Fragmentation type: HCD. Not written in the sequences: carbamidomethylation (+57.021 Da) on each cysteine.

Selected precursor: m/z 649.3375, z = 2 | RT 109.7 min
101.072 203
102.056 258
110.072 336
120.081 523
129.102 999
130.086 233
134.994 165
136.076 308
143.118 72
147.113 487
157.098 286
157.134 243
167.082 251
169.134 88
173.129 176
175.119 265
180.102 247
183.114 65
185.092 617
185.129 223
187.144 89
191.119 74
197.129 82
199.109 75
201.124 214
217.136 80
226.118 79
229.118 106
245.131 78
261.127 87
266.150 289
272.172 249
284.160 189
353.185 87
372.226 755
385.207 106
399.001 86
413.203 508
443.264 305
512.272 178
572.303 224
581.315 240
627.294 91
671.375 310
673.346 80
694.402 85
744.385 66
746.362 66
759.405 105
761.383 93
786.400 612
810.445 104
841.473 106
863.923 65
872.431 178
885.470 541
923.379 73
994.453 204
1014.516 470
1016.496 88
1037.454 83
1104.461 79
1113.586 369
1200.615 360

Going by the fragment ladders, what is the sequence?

The precursor appears at m/z 649.3375 with charge 2+; its neutral mass is 1296.660 Da.

With water plus a proton (19.018) as the starting point, the y ladder from the C-terminus reads:
y1 147.113: +128.095 = K
y(n) 372.226: +225.113 = a gap, perhaps P + Q
y(n) 443.264: +71.038 = A
y(n) 572.303: +129.039 = E
y(n) 671.375: +99.072 = V
y(n) 786.400: +115.025 = D
y(n) 885.470: +99.070 = V
y(n) 1014.516: +129.046 = E
y(n) 1113.586: +99.070 = V
y(n) 1200.615: +87.029 = S
Beyond the last y ion, up to the whole peptide (MH+): 97.05 = P

Start at 1.007 (a proton) and follow the b series from the N-terminus:
b2 185.092: +184.085 = a gap, perhaps P + S
b3 284.160: +99.068 = V
b4 413.203: +129.043 = E
b5 512.272: +99.069 = V
b6 627.294: +115.022 = D

Sequence with mass gaps: PSVEVDVEA<gap 225.113>K.

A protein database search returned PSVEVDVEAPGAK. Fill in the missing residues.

- PGA: calculated 225.111, observed 225.113
Its calculated mass is 1296.656 Da, and the precursor gives 1296.660.

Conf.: confident
Fragment matches:
immonium E	102.056
y1-18	129.102
y1-17	130.086
y1	147.113
a2	157.098
b2-18	167.082
b2	185.092
y2-17	201.124
internal APG	226.118
internal VE	229.118
b3-18	266.150
b3	284.160
y4	372.226
a4	385.207
b4	413.203
y5	443.264
b5	512.272
y6	572.303
b6	627.294
y7	671.375
y8	786.400
y9	885.470
y10	1014.516
y11	1113.586
y12	1200.615